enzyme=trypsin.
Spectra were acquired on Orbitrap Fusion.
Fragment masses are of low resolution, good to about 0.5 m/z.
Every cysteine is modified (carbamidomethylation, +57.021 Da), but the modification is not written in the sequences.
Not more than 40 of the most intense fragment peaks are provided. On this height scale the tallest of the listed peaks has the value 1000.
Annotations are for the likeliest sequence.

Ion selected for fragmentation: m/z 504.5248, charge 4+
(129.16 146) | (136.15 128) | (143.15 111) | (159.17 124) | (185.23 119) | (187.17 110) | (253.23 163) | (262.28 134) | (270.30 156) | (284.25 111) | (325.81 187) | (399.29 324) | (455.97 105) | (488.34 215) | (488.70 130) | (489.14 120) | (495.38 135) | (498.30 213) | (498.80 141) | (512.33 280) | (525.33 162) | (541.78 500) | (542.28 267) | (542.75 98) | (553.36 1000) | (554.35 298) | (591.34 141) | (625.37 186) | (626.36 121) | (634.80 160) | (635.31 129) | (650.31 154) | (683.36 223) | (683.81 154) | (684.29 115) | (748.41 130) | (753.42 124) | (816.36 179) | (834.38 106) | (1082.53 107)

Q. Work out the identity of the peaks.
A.
mz,ion
262.28,y2 +SR
399.29,y3 +H
512.33,y4 +L
625.37,y5 +L
753.42,y6 +Q
498.30,y9(2+) +GGQ
1082.53,y10 +S
541.78,y10(2+)
591.34,y11(2+) +V
683.36,y13(2+) +PS
270.30,b2 +LR
553.36,b5 +PGE
650.31,b6 +P
325.81,b6(2+)
834.38,b8 +PS
495.38,y4-NH3
253.23,b2-NH3
525.33,a5 or y15-H2O(3+)
634.80,y12(2+) or y18(3+)
554.35,b5 M+1

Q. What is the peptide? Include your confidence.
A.
- LRPGEPPSVSGGQQLLHSR (99%)

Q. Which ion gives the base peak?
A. That's b5 at m/z 553.36, in other words the first 5 residues (LRPGE), charge 1+.

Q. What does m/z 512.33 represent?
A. m/z 512.33 represents y4, namely the last 4 residues (LHSR), charge 1+.